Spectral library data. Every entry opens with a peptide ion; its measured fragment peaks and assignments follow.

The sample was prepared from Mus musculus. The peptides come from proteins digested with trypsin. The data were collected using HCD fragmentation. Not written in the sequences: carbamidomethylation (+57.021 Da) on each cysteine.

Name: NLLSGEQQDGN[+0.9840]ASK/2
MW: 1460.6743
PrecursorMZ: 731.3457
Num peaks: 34
126.496 7
129.102 21 y1-H2O
130.779 8
139.761 7
145.229 9
154.444 8
173.436 74
183.113 16 int. LS-H2O
200.140 100 a2
201.122 14 int. LS
228.135 44 b2
230.628 9
341.217 40 b3
370.938 10
445.018 16
477.232 28 y5
592.261 16 y6
659.389 14
703.288 18 y7-NH3
774.403 12
830.363 10 y8-H2O
831.351 17 y8-NH3
845.446 14
848.373 13 y8
886.090 9
977.408 16 y9
1034.444 54 y10
1045.526 12
1103.478 16 y11-H2O
1104.453 12 y11-NH3
1121.476 89 y11
1234.563 44 y12
1261.590 10
1332.622 14
Conf.: 90%

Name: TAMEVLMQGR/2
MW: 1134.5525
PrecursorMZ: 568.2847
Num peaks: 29
120.080 14
124.710 6
129.725 6
130.718 7
136.076 18
140.356 7
145.097 24 a2
155.120 8
163.339 7
173.092 21 b2
173.426 22
173.444 100
178.053 16
185.166 10
210.024 20
261.090 16 int. ME
371.374 10
406.862 11
433.176 15 b4
491.241 22 y4
525.389 16
592.275 10
604.326 46 y5
690.621 12
703.394 50 y6
823.998 9
832.429 38 y7
912.430 10
963.476 35 y8
Conf.: 99%

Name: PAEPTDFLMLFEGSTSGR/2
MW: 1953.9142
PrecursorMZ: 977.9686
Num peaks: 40
141.102 29 a2
169.098 67 b2
173.442 73
232.138 6 y2
270.147 11 a3
296.124 8 int. PTD-H2O
298.140 68 b3
314.136 24 int. PTD
319.170 6 y3
420.222 7 y4
425.170 16
433.209 8
461.204 22 int. PTDF
487.517 5
505.043 5
507.253 10 y5
546.293 8
564.276 43 y6
572.232 10
574.291 17 int. PTDFL
593.256 7 b6-H2O
611.270 15 b6
629.316 6
693.317 36 y7
704.322 6
705.328 16 int. PTDFLM
807.378 7
818.430 6
840.385 86 y8
843.434 5
871.414 9 b8
953.472 85 y9
1084.514 100 y10
1197.589 62 y11
1344.666 46 y12
1459.677 24 y13
1460.700 8
1560.738 15 y14
1657.797 71 y15
1659.848 7
Conf.: 99%